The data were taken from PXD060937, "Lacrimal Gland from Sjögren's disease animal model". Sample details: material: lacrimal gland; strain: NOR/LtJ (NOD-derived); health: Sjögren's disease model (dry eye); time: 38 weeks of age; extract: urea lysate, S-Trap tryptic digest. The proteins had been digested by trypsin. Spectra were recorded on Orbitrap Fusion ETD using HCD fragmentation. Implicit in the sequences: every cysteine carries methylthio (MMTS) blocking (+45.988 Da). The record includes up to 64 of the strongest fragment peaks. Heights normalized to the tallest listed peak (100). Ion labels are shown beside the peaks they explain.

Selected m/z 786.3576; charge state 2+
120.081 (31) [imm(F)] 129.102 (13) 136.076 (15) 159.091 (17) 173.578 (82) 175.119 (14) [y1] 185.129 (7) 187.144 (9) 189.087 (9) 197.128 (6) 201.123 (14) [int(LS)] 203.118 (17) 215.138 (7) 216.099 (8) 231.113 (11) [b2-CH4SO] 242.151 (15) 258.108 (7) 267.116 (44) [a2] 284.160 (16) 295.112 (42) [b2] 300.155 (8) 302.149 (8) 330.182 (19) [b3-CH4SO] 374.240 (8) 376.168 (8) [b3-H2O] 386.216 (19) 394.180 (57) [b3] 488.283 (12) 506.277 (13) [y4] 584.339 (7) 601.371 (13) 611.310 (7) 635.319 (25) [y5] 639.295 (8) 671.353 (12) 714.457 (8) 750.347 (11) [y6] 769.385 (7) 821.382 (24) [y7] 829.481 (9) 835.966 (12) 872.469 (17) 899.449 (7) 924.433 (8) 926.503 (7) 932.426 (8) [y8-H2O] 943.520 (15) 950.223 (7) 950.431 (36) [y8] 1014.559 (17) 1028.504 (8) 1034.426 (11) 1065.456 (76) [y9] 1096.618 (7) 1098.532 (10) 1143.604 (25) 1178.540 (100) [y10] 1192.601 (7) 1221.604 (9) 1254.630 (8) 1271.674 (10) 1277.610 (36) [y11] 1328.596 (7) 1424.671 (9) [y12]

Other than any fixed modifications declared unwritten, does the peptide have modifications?
Yes, this peptide has oxidation on M1.

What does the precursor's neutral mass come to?
1570.701 Da, i.e. (m/z − 1.00728) × 2.

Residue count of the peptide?
Peptide length = 13 residues.

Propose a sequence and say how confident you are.
- M[+15.9949]FVLDEADEMLSR (99%)
Apparently also in the isolation window: STLQEANDILNNLK, 2+, precursor 786.92. Ions: 189.087 (b2) | 374.240 (y3) | 488.283 (y4) | 601.371 (y5) | 714.457 (y6) | 829.481 (y7) | 943.520 (y8) | 1014.559 (y9) | 1143.604 (y10)